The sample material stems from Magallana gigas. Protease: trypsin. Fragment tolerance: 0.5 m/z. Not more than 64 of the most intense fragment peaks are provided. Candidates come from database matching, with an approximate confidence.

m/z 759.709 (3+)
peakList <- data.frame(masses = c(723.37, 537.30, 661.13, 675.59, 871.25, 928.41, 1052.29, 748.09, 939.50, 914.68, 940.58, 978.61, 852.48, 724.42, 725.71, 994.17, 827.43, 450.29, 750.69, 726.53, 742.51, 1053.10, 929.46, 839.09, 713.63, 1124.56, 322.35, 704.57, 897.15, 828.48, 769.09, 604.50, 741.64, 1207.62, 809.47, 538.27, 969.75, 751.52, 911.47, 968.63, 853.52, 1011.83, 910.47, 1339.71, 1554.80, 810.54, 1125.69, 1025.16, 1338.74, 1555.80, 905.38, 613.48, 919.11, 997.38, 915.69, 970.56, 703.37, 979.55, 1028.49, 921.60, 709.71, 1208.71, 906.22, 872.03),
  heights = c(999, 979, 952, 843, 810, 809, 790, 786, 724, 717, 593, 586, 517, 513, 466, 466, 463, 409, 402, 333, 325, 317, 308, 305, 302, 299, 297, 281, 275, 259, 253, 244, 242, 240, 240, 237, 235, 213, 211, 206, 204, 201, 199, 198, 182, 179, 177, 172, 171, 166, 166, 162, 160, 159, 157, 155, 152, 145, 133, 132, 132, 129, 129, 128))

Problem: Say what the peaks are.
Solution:
322.35  y2+
450.29  y3+
537.30  y4+
723.37  y5+
852.48  y6+
939.50  y7+
675.59  y11++
725.71  y12++
897.15  y15++
827.43  b8+
928.41  b9+
1124.56  b11+
613.48  b12++
1338.74  b13+
713.63  b14++
1554.80  b15+
871.25  b16++
914.68  b17++
978.61  b18++
1052.29  b19++
809.47  b8-H2O+
910.47  b9-H2O+
911.47  b9-NH3+
1207.62  b12-H2O+
604.50  b12-H2O++
661.13  b13-H2O++
704.57  b14-H2O++
769.09  b15-H2O++
905.38  b17-H2O++
969.75  b18-H2O++
538.27  y4+ 13C
724.42  y5+ 13C
828.48  b8+ 13C
853.52  y6+ 13C
929.46  b9+ 13C
1125.69  b11+ 13C
1208.71  b12-H2O+ 13C
1555.80  b15+ 13C

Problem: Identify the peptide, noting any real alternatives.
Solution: EGQGLDQVTPVTISEWSQFR (confident)

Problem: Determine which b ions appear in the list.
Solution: b8, b9, b11, b12, b13, b14, b15, b16, b17, b18 and b19.

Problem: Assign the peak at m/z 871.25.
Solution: The signal at m/z 871.25 corresponds to b16++, namely the first 16 residues (EGQGLDQVTPVTISEW), charge 2+.